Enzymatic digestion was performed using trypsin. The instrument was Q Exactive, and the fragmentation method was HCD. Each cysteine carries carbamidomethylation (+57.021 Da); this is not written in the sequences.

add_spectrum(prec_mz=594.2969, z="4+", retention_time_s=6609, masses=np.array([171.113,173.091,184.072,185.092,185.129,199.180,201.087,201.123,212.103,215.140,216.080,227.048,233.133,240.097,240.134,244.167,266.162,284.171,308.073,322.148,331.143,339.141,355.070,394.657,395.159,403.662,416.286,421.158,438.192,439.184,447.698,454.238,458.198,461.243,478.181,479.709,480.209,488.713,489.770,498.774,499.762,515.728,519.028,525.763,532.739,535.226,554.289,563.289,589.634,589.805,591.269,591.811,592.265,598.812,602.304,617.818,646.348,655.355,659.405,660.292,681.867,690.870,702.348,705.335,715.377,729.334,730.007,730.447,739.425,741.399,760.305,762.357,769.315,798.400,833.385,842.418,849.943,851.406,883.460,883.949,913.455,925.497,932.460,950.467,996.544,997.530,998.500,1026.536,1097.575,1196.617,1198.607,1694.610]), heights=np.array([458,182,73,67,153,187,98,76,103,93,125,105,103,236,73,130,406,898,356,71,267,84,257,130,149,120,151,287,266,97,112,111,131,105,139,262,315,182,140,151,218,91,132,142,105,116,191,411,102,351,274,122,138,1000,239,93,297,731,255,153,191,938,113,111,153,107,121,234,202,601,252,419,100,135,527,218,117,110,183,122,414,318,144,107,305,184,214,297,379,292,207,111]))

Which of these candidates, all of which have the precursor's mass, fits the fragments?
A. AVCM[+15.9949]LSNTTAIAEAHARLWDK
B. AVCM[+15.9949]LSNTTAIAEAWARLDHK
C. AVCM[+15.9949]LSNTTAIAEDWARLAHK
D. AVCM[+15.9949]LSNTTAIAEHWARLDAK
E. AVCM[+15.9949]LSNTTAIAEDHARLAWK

B

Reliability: confident
Peak identities:
m/z 284.171: y2
m/z 739.425: y6
m/z 925.497: y7
m/z 996.544: y8
m/z 498.774: y8²⁺
m/z 563.289: y9²⁺
m/z 1196.617: y10
m/z 598.812: y10²⁺
m/z 655.355: y11²⁺
m/z 690.870: y12²⁺
m/z 741.399: y13²⁺
m/z 171.113: b2
m/z 331.143: b3
m/z 478.181: b4
m/z 591.269: b5
m/z 266.162: y2-H2O
m/z 489.770: y8-H2O²⁺
m/z 554.289: y9-H2O²⁺
m/z 646.348: y11-H2O²⁺
m/z 681.867: y12-H2O²⁺
m/z 883.460: y16-H2O²⁺
m/z 883.949: y16-NH3²⁺
m/z 660.292: b6-H2O
m/z 173.091: internal TA
m/z 185.129: internal AI
m/z 201.087: internal AE
m/z 201.123: internal LS
m/z 308.073: internal CM[+15.9949]
m/z 421.158: internal CM[+15.9949]L